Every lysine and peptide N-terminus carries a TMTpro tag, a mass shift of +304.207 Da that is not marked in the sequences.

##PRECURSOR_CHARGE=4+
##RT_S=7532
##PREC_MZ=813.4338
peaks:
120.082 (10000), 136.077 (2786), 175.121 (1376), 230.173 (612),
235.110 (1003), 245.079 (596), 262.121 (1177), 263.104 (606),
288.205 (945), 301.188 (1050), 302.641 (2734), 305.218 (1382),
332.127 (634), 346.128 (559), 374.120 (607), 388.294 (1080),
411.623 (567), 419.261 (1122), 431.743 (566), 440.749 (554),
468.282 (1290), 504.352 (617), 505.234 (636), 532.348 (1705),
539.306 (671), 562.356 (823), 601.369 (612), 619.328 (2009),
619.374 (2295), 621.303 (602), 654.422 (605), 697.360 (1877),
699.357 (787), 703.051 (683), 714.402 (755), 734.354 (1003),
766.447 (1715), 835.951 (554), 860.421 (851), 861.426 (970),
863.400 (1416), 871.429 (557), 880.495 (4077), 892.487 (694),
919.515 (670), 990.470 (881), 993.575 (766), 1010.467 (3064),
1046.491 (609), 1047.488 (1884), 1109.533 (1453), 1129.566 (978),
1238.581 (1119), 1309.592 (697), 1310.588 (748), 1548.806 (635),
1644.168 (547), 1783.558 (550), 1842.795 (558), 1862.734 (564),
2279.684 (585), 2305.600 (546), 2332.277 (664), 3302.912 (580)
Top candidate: NLSFNITEDELKEVFEDAMEIR
Reliability: 99%
Also possible: none in contention
Mods: only the fixed ones; Molecular formula: C131[13C]14H230N30[15N]4O47S; Calculated mass: 3249.6724 Da; Precursor mass error: +10.3 ppm; Share of listed intensity explained: 58%; Bonds covered: 16 of 21; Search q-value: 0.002
Marked peaks: 120.082 immonium F | 175.121 y1 | 235.110 internal SF | 245.079 internal ED | 262.121 internal FN | 288.205 y2 | 305.218 cleaved tag | 346.128 internal TED | 374.120 internal EDE | 419.261 b1 | 504.352 a2 | 505.234 internal EVFE | 532.348 b2 | 562.356 internal KE | 601.369 b3-H2O | 619.328 y5 | 619.374 b3 | 734.354 y6 | 766.447 b4 | 835.951 y11^2 | 863.400 y7 | 880.495 b5 | 892.487 y12^2 | 993.575 b6 | 1010.467 y8 | 1109.533 y9 | 1129.566 y16^2 | 1238.581 y10

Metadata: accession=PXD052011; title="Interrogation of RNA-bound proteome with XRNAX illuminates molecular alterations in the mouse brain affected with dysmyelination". Species of origin: Mus musculus. The study used XRNAX RNA-protein interactome capture after UV crosslinking of mouse brain homogenates to profile RNA-bound proteins in dysmyelinated (shiverer) brain compared with wild type, alongside whole brain proteomics. Homogenization by cryo-pulverization or Dounce homogenization was also compared. Samples were TMT-multiplexed, so each run holds several conditions. Experimental condition: material: whole brain. The sample was digested using trypsin. Setup: Q Exactive HF-X, HCD.